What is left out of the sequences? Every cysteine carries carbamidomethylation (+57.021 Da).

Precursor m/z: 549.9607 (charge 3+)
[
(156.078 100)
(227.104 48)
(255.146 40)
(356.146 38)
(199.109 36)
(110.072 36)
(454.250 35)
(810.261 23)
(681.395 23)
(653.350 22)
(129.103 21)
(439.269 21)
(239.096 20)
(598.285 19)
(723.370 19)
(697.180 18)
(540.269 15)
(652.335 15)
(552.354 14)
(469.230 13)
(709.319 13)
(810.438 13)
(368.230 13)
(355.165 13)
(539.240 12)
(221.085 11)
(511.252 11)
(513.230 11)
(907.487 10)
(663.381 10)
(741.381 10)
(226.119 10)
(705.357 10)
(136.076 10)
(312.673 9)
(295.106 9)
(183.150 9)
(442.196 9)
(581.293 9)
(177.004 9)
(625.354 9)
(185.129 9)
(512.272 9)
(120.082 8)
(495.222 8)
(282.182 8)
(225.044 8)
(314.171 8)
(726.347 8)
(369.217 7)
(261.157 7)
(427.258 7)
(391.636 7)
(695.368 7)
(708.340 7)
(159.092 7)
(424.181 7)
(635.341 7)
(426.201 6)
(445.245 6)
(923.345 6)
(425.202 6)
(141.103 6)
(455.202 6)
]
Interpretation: EDKSPIAPEELALVH, probability 0.99
Modified residues: none
Elemental formula: C73H118N18O25
Theoretical neutral mass: 1646.8516 Da
Precursor error: +5.3 ppm
Matched intensity: 62%
Cleavages seen: 8 of 14
Source protein: Small ribosomal subunit protein mS29 (DAP3, P51398)
Protein's organism: Homo sapiens
Precursor neutral mass: 1646.860 Da
Labelled peaks: 110.072 -> immonium H, 156.078 -> y1, 185.129 -> IA internal, 199.109 -> PE-CO internal, 227.104 -> PE internal, 255.146 -> y2, 282.182 -> PIA internal, 314.171 -> ELA internal, 355.165 -> b3-H2O, 356.146 -> b3-NH3, 368.230 -> y3, 369.217 -> SPIA internal, 427.258 -> ELAL internal, 439.269 -> y4, 442.196 -> b4-H2O, 445.245 -> y8-H2O(2+), 454.250 -> y8(2+), 469.230 -> PEEL internal, 540.269 -> PEELA internal, 552.354 -> y5, 652.335 -> b6-H2O, 653.350 -> PEELAL internal, 663.381 -> y6-H2O, 681.395 -> y6, 723.370 -> b7-H2O, 741.381 -> b7, 810.438 -> y7, 907.487 -> y8

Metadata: Sampled organism(s): Homo sapiens. For these spectra the fragmentation method was HCD.